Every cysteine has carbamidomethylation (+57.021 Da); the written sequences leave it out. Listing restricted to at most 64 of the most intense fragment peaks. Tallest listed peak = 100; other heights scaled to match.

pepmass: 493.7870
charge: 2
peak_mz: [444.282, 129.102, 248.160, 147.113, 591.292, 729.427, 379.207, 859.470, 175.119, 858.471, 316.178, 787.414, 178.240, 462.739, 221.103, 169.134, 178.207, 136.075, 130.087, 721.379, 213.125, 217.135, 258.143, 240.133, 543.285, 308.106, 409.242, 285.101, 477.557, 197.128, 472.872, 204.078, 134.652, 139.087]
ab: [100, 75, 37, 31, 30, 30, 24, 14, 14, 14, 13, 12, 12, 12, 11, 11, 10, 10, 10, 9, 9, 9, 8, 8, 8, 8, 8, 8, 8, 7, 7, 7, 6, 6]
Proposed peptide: KEWVPVTK
P(correct): 0.99
Mods: none; Mass error: -0.2 ppm; Matched intensity: 59%; Specificity: one end was not made by the enzyme; Residues whose order the peaks leave open: W3-V4, P5-V6
Annotation: y4 (444.282); y1-18 (129.102); y2 (248.160); y1 (147.113); y6 (729.427); y7+i (859.470); y7 (858.471); internal-VP-28 (169.134); y1-17 (130.087); b2 (258.143); b2-18 (240.133); internal-VP (197.128)

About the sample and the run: Organisms in this study: Spodoptera frugiperda and Trichoplusia ni. Experimental condition: strain: High Five; material: cells; extract: tryptic peptides, high pH reversed-phase prefractionated; method: MaxQuant Andromeda peak list, HCD FTMS. The digestion used trypsin. Charge deconvolution was applied to those fragments whose charge was readable.